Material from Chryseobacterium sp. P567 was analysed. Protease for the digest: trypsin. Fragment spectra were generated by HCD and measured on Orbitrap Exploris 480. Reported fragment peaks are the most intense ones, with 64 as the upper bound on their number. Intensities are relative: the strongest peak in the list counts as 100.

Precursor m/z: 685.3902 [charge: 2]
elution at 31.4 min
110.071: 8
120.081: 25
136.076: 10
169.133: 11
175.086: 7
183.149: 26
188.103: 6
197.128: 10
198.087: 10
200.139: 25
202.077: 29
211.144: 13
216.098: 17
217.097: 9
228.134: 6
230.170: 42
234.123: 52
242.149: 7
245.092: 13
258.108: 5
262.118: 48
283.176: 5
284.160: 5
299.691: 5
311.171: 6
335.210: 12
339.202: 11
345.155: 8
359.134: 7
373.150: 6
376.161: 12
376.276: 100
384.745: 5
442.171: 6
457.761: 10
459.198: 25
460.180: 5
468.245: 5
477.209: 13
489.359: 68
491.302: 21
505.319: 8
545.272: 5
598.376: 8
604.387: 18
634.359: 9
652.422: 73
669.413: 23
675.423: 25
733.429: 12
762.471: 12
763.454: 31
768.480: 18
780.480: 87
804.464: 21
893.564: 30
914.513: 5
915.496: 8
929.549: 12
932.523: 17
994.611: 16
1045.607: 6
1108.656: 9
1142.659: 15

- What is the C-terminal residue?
  That is lysine (K).

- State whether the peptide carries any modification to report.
  Yes, specifically a TMT 6/10/11-plex tag on K9.

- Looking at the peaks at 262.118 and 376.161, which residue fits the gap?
  The match is asparagine (N): gap 114.043, residue mass 114.043.

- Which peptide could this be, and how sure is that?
  NFNTIQYLK(tmt) (0.99)

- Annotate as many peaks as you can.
  120.081	imm F
136.076	imm Y
188.103	int NT-CO
198.087	int NT-H2O
216.098	int NT
230.170	tag ion
234.123	a2
242.149	int IQ
245.092	b2-NH3
262.118	b2
359.134	b3-NH3
376.161	b3
376.276	y1
459.198	b4-H2O
460.180	b4-NH3
477.209	b4
489.359	y2
652.422	y3
762.471	y4-H2O
763.454	y4-NH3
780.480	y4
893.564	y5
994.611	y6
1108.656	y7